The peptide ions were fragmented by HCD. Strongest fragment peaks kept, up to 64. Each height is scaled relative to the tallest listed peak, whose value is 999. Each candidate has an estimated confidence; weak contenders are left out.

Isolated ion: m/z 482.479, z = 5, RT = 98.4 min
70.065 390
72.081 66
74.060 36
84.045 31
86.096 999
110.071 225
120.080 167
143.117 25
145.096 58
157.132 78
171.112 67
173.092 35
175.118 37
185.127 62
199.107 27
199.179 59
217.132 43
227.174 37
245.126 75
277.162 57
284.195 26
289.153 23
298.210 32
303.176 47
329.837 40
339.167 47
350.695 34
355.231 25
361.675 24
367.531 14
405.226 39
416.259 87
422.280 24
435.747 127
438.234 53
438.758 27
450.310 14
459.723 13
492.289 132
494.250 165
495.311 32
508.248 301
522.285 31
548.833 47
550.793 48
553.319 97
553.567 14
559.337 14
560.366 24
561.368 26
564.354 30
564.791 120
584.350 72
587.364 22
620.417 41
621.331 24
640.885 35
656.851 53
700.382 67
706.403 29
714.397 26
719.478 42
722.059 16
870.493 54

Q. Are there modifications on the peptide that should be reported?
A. Modifications to report: none.

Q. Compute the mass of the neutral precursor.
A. Evaluating 5 × (m/z − 1.00728) gives 2407.359 Da.

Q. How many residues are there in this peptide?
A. Length: 22 residues.

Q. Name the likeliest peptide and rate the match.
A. PTADSLHVGHLLALLGLFHLQR
ID confidence: very strong, 99%
Also possible: none close

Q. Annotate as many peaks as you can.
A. [(86.096, "immonium L/I"), (70.065, "immonium P"), (508.248, "b10++"), (110.071, "immonium H"), (120.080, "immonium F"), (492.289, "y8++"), (435.747, "y7++"), (564.791, "b11++"), (553.319, "y4"), (416.259, "y3"), (157.132, "int. LA-CO"), (584.350, "y10++"), (700.382, "y5"), (171.112, "a2"), (72.081, "immonium V"), (185.127, "int. LA"), (199.179, "int. LL-CO"), (145.096, "int. TA-CO"), (277.162, "y4++"), (870.493, "y7"), (438.234, "b13+++"), (656.851, "b13++"), (303.176, "y2"), (339.167, "b10+++"), (548.833, "y9++"), (227.174, "int. LL"), (175.118, "y1"), (74.060, "immonium T"), (640.885, "y11++"), (173.092, "int. TA"), (350.695, "y5++"), (298.210, "int. LLA"), (84.045, "immonium Q-NH3"), (199.107, "b2"), (284.195, "int. LLG"), (355.231, "int. ALLG"), (361.675, "b7++"), (621.331, "b12++")]